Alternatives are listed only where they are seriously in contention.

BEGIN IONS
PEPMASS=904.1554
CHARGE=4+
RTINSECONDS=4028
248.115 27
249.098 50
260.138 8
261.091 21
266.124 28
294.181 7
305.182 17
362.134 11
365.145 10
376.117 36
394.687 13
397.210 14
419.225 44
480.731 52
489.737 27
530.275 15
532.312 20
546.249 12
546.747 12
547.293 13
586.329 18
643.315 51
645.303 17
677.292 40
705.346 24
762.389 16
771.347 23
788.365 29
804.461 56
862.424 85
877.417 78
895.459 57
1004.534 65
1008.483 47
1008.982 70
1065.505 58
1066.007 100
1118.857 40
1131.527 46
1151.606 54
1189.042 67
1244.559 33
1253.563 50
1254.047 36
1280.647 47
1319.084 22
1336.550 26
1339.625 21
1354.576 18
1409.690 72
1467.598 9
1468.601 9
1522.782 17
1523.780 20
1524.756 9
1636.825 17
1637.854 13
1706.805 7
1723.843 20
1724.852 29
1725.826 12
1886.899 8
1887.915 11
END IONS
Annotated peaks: 1066.007: y19++ isotope, 862.424: y16++, 877.417: b9, 1409.690: y13, 1008.982: y18++ isotope, 1004.534: y10, 1065.505: y19++, 804.461: y8, 1151.606: y11, 480.731: b10-H2O++, 249.098: b2-NH3, 1008.483: y18++, 1280.647: y12, 419.225: y4, 677.292: b13++, 376.117: internal MED, 1244.559: y22-NH3++, 1724.852: y16 isotope, 788.365: b8-H2O, 266.124: b2, 248.115: b2-H2O, 489.737: b10++, 1336.550: b13-NH3, 705.346: y13++, 261.091: internal ME, 532.312: y5, 1523.780: y14 isotope, 1723.843: y16, 645.303: b6-NH3, 1636.825: y15, 1522.782: y14, 305.182: y3, 530.275: b5-NH3, 397.210: internal PLAD, 394.687: b8-H2O++, 547.293: b5, 546.747: b11-NH3++, 546.249: b11-H2O++, 1887.915: y17 isotope, 365.145: internal YSN, 1468.601: b27-H2O++, 1467.598: b14-NH3, 1886.899: y17, 1706.805: y16-NH3
Peptide candidates:
1. QHPLADGSATMEDMNEYSNIEEFAEGSKINASK (confidence 99%)
Elemental formula: C151H233N41O58S2
Precursor error: -1.6 ppm
Cleavages seen: 19 of 32
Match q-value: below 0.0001
Protein: Heterogeneous nuclear ribonucleoprotein D-like (Hnrnpdl, D3YTQ3)
Taxon: Mus musculus
Measured neutral mass: 3612.592 Da
Order not shown by the fragments: Q1-H2, P3-A5, D6-A9, M11-D13, A24-E25, G26-K28, A31-K33

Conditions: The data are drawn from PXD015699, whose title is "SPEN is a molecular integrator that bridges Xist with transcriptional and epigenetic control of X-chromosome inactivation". The material is from Mus musculus. Sample details: material: nuclear extract; extract: GFP-trap immunoprecipitate. The peptides come from proteins digested with trypsin. The spectra come from Q Exactive HF-X, and fragmentation was by HCD.